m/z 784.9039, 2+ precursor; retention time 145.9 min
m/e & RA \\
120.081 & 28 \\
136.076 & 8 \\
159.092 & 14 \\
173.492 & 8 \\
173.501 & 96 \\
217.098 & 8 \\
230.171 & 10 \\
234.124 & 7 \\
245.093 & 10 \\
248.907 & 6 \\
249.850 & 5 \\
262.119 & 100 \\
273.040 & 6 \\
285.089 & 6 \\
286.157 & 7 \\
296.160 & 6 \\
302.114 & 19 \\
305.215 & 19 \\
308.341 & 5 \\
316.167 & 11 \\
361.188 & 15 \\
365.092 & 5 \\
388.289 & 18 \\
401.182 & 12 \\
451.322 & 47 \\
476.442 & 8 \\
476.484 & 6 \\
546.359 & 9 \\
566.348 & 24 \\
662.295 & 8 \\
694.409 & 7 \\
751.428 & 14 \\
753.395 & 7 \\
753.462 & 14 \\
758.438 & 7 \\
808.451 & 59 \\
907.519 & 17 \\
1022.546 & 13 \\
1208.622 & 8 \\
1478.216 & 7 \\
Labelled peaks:
120.081 → imm F
159.092 → imm W
234.124 → a2
245.093 → b2-NH3
262.119 → b2
286.157 → int(VW)
302.114 → int(WD)
305.215 → tag ion
361.188 → b3
401.182 → int(VWD)
451.322 → y1
566.348 → y2
662.295 → b5
694.409 → y3
751.428 → y4
808.451 → y5
907.519 → y6
1022.546 → y7
1208.622 → y8
Peptide: FNVWDVGGQDK(+304.21)
Confidence in the match: secure
Not ruled out: none in contention
Modifications: a TMTpro tag on K11
Theoretical neutral mass: 1567.7955 Da
Mass error: -1.5 ppm
Protein match: ADP-ribosylation factor 6 (Arf6, P62331)
Position in protein: 59-69
Taxon: Mus musculus
Observed mass: 1567.793 Da

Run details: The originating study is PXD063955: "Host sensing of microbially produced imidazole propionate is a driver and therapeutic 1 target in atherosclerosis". The sample was prepared from Mus musculus. The protein sample was treated with trypsin for digestion. The mass spectrometer used was Orbitrap Fusion, with HCD as the fragmentation method.